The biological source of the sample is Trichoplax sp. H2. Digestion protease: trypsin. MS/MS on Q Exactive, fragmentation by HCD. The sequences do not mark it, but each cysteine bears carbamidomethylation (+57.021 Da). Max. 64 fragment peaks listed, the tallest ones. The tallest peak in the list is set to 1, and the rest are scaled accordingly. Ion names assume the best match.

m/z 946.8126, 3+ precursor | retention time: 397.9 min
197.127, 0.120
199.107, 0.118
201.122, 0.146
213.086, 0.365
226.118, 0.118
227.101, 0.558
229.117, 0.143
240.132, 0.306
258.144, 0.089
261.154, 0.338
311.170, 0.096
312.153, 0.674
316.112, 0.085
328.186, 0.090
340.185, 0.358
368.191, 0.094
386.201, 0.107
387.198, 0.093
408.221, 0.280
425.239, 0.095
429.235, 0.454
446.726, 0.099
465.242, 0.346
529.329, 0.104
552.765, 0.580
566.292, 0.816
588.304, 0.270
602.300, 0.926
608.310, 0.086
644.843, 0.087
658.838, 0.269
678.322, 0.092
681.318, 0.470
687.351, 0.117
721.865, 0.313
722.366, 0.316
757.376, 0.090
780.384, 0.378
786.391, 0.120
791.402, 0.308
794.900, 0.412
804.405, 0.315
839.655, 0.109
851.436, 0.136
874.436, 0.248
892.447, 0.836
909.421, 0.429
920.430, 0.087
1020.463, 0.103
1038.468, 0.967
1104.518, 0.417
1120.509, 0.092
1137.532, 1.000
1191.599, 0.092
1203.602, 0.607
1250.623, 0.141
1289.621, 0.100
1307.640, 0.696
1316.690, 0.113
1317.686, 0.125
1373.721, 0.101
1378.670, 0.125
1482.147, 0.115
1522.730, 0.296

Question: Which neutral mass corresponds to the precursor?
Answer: The value is 2837.416 Da, the product of (m/z − 1.00728) and 3.

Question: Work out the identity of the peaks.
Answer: y2 +NK (261.154) | y3 +F (408.221) | y4 +G (465.242) | y5 +T (566.292) | y6 +D (681.318) | y7 +V (780.384) | y8 +E (909.421) | y9 +E (1038.468) | y10 +V (1137.532) | y11 +L (1250.623) | y12 +G (1307.640) | y13 +A (1378.670) | y15 +GS (1522.730) | b3 +PAA (240.132) | b7 (678.322) | b8 +L (791.402) | b9 +T (892.447) | b9^2 (446.726) | b11 +PD (1104.518) | b11^2 (552.765) | b12 +V (1203.602) | b12^2 (602.300) | b13 +L (1316.690) | b13^2 (658.838) | b14^2 +G (687.351) | b17^2 +SAG (794.900) | b18^2 +L (851.436) | b26^2 (1289.621) | y9-H2O (1020.463) | y10-NH3 (1120.509) | b8-H2O^2 (387.198) | b9-H2O (874.436) | b15-H2O^2 (721.865) | b16-H2O^2 (757.376) | internal TP (199.107) | internal VE-CO (201.122) | internal PD (213.086) | internal VE (229.117) | internal ASV (258.144) | internal PDV (312.153) | internal DVL (328.186) | internal PDVL (425.239) | b15-H2O^2 13C (722.366) | b13 13C (1317.686)

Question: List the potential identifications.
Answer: {"PAASVDHLTPDVLGSAGLVEEVDTGFNK": "99%"}